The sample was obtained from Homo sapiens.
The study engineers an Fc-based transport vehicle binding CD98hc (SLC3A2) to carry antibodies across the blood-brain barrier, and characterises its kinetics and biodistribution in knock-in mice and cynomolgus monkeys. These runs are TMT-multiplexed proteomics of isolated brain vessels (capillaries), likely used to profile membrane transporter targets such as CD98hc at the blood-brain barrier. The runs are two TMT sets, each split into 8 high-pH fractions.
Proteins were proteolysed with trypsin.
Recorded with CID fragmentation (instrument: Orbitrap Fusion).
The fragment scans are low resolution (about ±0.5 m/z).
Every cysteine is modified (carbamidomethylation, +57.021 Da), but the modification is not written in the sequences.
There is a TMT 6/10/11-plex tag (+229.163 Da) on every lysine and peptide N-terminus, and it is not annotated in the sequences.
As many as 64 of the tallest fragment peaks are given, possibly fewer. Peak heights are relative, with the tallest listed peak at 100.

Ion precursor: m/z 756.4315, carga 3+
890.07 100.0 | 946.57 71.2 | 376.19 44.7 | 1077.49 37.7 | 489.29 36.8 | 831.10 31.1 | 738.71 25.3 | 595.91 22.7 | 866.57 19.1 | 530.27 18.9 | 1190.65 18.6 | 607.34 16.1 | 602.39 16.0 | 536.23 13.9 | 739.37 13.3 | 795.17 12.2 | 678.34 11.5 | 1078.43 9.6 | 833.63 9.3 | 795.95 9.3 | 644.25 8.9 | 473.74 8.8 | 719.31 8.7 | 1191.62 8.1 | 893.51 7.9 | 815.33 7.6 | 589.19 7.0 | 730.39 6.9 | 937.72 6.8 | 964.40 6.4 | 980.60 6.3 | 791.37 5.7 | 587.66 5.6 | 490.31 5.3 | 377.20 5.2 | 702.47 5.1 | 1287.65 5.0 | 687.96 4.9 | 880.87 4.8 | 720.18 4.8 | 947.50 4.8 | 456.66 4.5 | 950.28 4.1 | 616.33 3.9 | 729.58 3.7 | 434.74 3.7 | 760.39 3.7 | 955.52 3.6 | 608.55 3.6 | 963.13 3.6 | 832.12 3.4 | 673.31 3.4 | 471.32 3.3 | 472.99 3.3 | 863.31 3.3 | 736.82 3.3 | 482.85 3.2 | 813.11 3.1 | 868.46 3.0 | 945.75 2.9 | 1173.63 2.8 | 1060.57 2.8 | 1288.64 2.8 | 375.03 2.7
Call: CESISGTLPISYQLLK, probability 99%
PTMs: only the fixed ones | Theoretical neutral mass: 2266.2649 Da | Error: +3.4 ppm | Bond coverage: 10 of 15 | Protein's organism: Homo sapiens | Observed mass: 2266.273 Da | Order not fixed by the main ion series: C1-I4, S5-G6, P9-I10
Annotation: 376.19 [y1], 377.20 [y1 isotope], 471.32 [y2-H2O], 489.29 [y2], 490.31 [y2 isotope], 530.27 [b8-H2O++], 595.91 [y8++], 602.39 [y3], 644.25 [b10++], 687.96 [b11++], 719.31 [b4], 720.18 [b4 isotope], 730.39 [y4], 833.63 [b13++], 863.31 [b6], 880.87 [b14-H2O++], 890.07 [b14++], 893.51 [y5], 946.57 [b15++], 964.40 [b7], 980.60 [y6], 1077.49 [b8], 1078.43 [b8 isotope], 1173.63 [y8-NH3], 1190.65 [y8], 1191.62 [y8 isotope], 1287.65 [b10], 1288.64 [b10 isotope]